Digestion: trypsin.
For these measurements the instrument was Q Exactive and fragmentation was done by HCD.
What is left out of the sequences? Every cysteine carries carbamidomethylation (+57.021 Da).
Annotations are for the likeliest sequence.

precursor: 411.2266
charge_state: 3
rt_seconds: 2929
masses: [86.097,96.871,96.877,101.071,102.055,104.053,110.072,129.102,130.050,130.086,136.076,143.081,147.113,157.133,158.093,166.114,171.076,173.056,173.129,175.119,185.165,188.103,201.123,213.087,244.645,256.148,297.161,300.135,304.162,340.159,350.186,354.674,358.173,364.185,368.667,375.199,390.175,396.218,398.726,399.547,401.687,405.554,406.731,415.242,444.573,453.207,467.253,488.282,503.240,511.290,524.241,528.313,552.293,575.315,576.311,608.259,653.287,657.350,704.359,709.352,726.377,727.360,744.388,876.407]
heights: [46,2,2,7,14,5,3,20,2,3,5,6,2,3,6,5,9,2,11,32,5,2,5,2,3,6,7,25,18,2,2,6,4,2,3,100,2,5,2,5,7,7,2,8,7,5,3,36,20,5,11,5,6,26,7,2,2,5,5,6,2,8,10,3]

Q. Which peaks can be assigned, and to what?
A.
86.10  immonium L/I
102.06  immonium E
129.10  b2^2
158.09  y1-17
173.06  int GD
173.13  int SL-28
175.12  y1
188.10  y3^2
201.12  int SL
244.65  y4^2
256.15  b5-17^2
304.16  y2
358.17  y3-17
364.19  b7-17^2
375.20  y3
401.69  y7-17^2
405.55  precursor-17^3
488.28  y4
511.29  b5-17
528.31  b5
552.29  y10^2
575.32  y5
704.36  y6
726.38  b7-18
727.36  b7-17
744.39  b7
876.41  y8

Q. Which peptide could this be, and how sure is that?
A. KKVGDESLAER
Chance of being right: 99%